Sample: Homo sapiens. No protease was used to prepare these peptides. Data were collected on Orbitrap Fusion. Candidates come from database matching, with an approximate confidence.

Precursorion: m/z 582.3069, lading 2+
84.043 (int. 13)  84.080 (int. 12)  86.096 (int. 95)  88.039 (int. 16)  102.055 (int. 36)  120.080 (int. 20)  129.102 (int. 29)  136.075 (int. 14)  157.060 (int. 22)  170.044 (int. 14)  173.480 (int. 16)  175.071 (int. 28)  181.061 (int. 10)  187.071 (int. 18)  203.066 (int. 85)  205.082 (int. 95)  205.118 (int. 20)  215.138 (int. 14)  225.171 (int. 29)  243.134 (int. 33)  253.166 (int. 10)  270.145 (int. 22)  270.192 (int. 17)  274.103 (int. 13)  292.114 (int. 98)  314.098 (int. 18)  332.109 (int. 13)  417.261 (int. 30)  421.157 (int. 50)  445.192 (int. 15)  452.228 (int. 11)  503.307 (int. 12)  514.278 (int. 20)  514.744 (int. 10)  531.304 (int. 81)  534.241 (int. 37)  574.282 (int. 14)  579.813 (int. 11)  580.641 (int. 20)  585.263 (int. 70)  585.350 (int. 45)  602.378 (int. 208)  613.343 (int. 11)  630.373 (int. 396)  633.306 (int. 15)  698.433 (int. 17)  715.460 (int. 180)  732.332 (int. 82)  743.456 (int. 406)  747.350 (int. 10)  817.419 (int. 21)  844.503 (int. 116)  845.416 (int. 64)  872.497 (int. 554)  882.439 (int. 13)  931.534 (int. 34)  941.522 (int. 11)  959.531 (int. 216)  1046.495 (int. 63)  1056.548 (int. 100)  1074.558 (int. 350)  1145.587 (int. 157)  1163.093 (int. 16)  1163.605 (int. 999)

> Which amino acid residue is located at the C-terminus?
It is alanine (A).

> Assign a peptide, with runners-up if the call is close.
1) RIFGGVLESDA [confident]

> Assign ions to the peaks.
[(84.043, "imm E-H2O"), (86.096, "imm L/I"), (88.039, "imm D"), (102.055, "imm E"), (120.080, "imm F"), (175.071, "int(SD-CO)"), (187.071, "y2-H2O"), (203.066, "int(SD)"), (205.082, "y2"), (215.138, "int(LE-CO)"), (243.134, "int(LE)"), (253.166, "b2-NH3"), (270.192, "b2"), (274.103, "y3-H2O"), (292.114, "y3"), (314.098, "int(ESD-H2O)"), (332.109, "int(ESD)"), (417.261, "b3"), (421.157, "y4"), (445.192, "int(LESD)"), (503.307, "a5"), (514.278, "b5-NH3"), (531.304, "b5"), (534.241, "y5"), (602.378, "a6"), (613.343, "b6-NH3"), (630.373, "b6"), (633.306, "y6"), (715.460, "a7"), (743.456, "b7"), (747.350, "y8"), (844.503, "a8"), (872.497, "b8"), (931.534, "a9"), (941.522, "b9-H2O"), (959.531, "b9"), (1056.548, "b10-H2O"), (1074.558, "b10"), (1163.605, "prec")]

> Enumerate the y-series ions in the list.
y2, y3, y4, y5, y6 and y8.